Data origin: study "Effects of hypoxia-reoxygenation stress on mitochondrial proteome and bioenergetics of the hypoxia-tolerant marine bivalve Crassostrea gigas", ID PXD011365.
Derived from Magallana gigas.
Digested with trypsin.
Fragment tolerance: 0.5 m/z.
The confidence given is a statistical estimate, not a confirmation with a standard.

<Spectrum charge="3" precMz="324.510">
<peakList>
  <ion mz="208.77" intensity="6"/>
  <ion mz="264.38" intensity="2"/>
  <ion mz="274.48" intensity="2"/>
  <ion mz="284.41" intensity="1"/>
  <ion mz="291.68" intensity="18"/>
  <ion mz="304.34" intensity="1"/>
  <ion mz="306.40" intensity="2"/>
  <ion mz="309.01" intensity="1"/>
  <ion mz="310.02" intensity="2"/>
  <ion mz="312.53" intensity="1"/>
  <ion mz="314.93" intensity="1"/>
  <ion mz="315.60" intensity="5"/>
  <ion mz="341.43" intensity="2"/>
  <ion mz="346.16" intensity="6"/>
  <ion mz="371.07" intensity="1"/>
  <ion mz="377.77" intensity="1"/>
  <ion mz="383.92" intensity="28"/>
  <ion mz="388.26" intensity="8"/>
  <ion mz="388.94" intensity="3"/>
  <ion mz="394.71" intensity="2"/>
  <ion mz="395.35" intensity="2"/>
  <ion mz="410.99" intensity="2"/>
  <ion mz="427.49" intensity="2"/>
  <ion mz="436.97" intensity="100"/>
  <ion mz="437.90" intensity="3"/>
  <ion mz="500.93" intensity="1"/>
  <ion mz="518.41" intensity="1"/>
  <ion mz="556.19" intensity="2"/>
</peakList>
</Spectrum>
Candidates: {"VPDDELKR": "highly likely"}
Modifications: none
Matched intensity: 64%
Bonds covered: 3 of 7
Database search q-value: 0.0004
Order not fixed by the main ion series: D3-E5, L6-R8
Peak annotations: 208.77 is y3++ +LKR | 388.26 is y6++ +DDE | 436.97 is y7++ +P | 291.68 is y7+++